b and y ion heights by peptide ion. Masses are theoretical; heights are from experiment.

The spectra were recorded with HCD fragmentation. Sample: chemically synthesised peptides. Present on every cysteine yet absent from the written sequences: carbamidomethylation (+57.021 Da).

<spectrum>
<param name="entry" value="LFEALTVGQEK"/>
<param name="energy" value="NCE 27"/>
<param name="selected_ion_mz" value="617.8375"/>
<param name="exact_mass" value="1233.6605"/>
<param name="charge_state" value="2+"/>
<mz>147.1128 261.1598 276.1554 387.7214 390.2024 404.2140 423.2400 461.2354 461.2395 487.7613 560.3038 561.2955 574.3235 661.3515 675.3712 774.4356 774.4396 845.4727 974.5153 1121.5837</mz>
<int>27 606 47 5 224 38 5 576 576 12 231 93 52 650 24 435 435 559 999 131</int>
<ion>"y1" "b2" "y2" "y7 2+" "b3" "y3" "y8 2+" "y4" "b4" "y9 2+" "y5" "y10 2+" "b5" "y6" "b6" "y7" "b7" "y8" "y9" "y10"</ion>
</spectrum>

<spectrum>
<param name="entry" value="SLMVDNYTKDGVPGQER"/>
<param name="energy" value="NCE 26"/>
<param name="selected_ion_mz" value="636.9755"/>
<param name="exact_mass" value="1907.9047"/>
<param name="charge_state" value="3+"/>
<mz>175.1190 201.1234 293.6508 332.1638 431.2323 489.2416 543.7805 586.2944 612.7819 625.3122 682.3337 739.8472 742.3842 789.3813 854.9016 857.4112 1224.5565 1323.6249</mz>
<int>15 277 565 119 19 64 21 999 44 16 71 258 43 370 741 66 140 60</int>
<ion>"y1" "b2" "y5 2+" "b3" "b4" "y4" "y10 2+" "y5" "b11 2+" "y11 2+" "y12 2+" "y13 2+" "y7" "y14 2+" "y15 2+" "y8" "b11" "b12"</ion>
</spectrum>

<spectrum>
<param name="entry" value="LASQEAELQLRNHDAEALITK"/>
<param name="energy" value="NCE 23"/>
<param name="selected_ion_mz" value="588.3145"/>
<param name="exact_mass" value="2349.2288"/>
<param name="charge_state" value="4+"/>
<mz>185.1284 248.1605 272.1605 361.2445 400.2191 430.7398 474.3286 497.5952 499.2693 529.2617 535.9375 541.3055 545.3657 556.2908 559.6165 584.3197 607.9988 626.3098 634.3413 651.0129 674.4083 690.8834 693.6992 722.7098 729.3414 735.3817 745.4454 746.3889 754.9126 811.4547 860.4724 875.9760 903.4424 911.4945 938.9610 976.0158 995.5031</mz>
<int>174 10 16 4 7 4 4 4 5 9 19 16 6 6 7 318 84 4 10 124 11 14 70 999 8 6 23 330 15 14 8 20 8 22 4 46 10</int>
<ion>"b2" "y2" "b3" "y3" "b4" "y8 2+" "y4" "b13 3+" "y9 2+" "b5" "b14 3+" "y14 3+" "y5" "y10 2+" "b15 3+" "y15 3+" "y16 3+" "b17 3+" "y11 2+" "y17 3+" "y6" "y12 2+" "y18 3+" "y19 3+" "b7" "b20 3+" "y7" "y20 3+" "y13 2+" "y14 2+" "y8" "y15 2+" "b16 2+" "y16 2+" "b17 2+" "y17 2+" "b18 2+"</ion>
</spectrum>

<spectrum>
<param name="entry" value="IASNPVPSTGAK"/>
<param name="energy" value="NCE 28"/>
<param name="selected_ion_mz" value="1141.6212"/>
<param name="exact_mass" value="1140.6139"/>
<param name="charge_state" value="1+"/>
<mz>275.1714 376.2191 386.2034 483.2562 560.3038 582.3246 756.4250 870.4680 957.5000 995.5156</mz>
<int>24 23 65 45 999 91 248 38 60 31</int>
<ion>"y3" "y4" "b4" "b5" "y6" "b6" "y8" "y9" "y10" "b11"</ion>
</spectrum>

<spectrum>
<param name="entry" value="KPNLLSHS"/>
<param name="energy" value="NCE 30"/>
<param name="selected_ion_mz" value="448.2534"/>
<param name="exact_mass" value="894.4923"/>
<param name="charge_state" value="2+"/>
<mz>106.0499 226.1550 243.1088 330.1408 384.2060 395.7321 443.2249 453.2820 556.3090 566.3661 653.3981 670.3519 767.4046</mz>
<int>999 136 381 315 441 447 149 61 119 110 503 233 760</int>
<ion>"y1" "b2" "y2" "y3" "y7 2+" "b7 2+" "y4" "b4" "y5" "b5" "b6" "y6" "y7"</ion>
</spectrum>

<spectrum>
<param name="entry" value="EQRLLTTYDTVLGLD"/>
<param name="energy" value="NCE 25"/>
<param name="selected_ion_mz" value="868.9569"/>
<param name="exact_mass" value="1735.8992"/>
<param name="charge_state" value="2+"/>
<mz>134.0448 247.1288 304.1503 414.2096 417.2344 516.3028 527.2936 560.7853 611.3091 617.3505 640.3777 660.8433 717.3854 732.3774 741.4254 745.8961 802.4381 842.4730 1005.5364 1120.5634 1221.6110 1320.6794 1433.7634 1490.7849</mz>
<int>34 312 245 52 629 82 37 83 999 31 301 611 205 46 155 624 133 160 158 175 250 800 427 273</int>
<ion>"y1" "y2" "y3" "b3" "y4" "y5" "b4" "b9 2+" "b10 2+" "y6" "b5" "b11 2+" "b12 2+" "y7" "b6" "b13 2+" "b14 2+" "b7" "b8" "b9" "b10" "b11" "b12" "b13"</ion>
</spectrum>

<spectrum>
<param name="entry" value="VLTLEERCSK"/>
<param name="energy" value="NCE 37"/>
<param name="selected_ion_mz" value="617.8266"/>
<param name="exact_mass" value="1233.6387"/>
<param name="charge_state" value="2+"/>
<mz>147.1128 213.1598 234.1448 314.2074 394.1755 461.2266 511.7504 550.2766 568.2924 679.3192 808.3618 921.4459 1022.4935 1135.5776</mz>
<int>247 382 54 147 47 172 207 117 152 338 540 439 999 116</int>
<ion>"y1" "b2" "y2" "b3" "y3" "y7 2+" "y8 2+" "y4" "y9 2+" "y5" "y6" "y7" "y8" "y9"</ion>
</spectrum>

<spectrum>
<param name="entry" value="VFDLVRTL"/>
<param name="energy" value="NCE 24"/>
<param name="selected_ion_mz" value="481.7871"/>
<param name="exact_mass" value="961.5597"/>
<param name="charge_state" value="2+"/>
<mz>132.1019 233.1496 247.1441 301.2052 362.1711 365.7159 389.2507 416.2398 432.2529 475.2551 488.3191 574.3235 601.4032 716.4301 730.4246 831.4723 863.4985</mz>
<int>7 23 250 2 146 5 78 11 62 36 178 9 146 999 24 12 212</int>
<ion>"y1" "y2" "b2" "y5 2+" "b3" "b6 2+" "y3" "b7 2+" "y7 2+" "b4" "y4" "b5" "y5" "y6" "b6" "b7" "y7"</ion>
</spectrum>

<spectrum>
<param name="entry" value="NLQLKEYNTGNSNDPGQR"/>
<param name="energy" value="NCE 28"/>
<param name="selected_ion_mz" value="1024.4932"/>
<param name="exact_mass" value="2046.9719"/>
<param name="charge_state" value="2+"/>
<mz>175.1190 228.1343 356.1928 457.2518 469.2769 572.2787 597.3719 686.3217 726.4145 773.3536 790.3584 846.9005 887.3966 889.4778 910.9297 944.4180 967.4717 1003.5208 1045.4657 1104.5684 1159.5087 1275.6328 1322.5720 1451.6146 1579.7096 1591.7347 1692.7936</mz>
<int>29 30 152 999 89 11 21 10 93 38 37 71 10 68 88 68 10 37 63 23 75 9 100 109 37 182 8</int>
<ion>"y1" "b2" "b3" "y4" "b4" "y5" "b5" "y6" "b6" "y7" "y14 2+" "y15 2+" "y8" "b7" "y16 2+" "y9" "y17 2+" "b8" "y10" "b9" "y11" "b11" "y12" "y13" "y14" "b14" "y15"</ion>
</spectrum>